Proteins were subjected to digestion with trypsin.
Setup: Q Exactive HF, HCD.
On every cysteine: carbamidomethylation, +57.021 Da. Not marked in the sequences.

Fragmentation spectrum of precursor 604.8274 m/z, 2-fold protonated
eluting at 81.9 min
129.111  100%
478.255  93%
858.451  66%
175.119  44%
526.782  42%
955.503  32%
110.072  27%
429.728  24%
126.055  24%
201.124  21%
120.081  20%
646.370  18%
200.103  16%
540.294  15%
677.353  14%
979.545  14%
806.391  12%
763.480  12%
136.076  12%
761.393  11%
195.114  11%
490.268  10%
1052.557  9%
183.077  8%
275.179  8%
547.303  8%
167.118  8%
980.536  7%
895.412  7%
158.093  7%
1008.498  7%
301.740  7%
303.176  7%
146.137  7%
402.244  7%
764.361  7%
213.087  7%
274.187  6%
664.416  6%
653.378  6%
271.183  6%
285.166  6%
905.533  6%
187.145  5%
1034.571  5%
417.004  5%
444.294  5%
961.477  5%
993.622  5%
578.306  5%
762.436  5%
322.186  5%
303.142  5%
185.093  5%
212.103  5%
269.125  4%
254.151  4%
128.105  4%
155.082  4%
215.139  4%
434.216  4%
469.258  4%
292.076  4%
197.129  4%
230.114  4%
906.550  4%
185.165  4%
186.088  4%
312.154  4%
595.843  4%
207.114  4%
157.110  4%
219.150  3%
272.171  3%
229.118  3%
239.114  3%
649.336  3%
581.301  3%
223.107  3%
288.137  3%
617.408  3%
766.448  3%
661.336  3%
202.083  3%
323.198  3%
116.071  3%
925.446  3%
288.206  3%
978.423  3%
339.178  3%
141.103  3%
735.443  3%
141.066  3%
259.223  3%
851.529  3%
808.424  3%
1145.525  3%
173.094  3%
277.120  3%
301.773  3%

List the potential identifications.
#1 GVPPPDVICVR [99%]

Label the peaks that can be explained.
[(157.110, "y1-H2O"), (158.093, "y1-NH3"), (175.119, "y1"), (254.151, "b3"), (274.187, "y2"), (312.154, "internal-PDV"), (429.728, "y7++"), (434.216, "y3"), (478.255, "y8++"), (526.782, "y9++"), (547.303, "y4"), (646.370, "y5"), (761.393, "y6"), (858.451, "y7"), (955.503, "y8"), (1052.557, "y9")]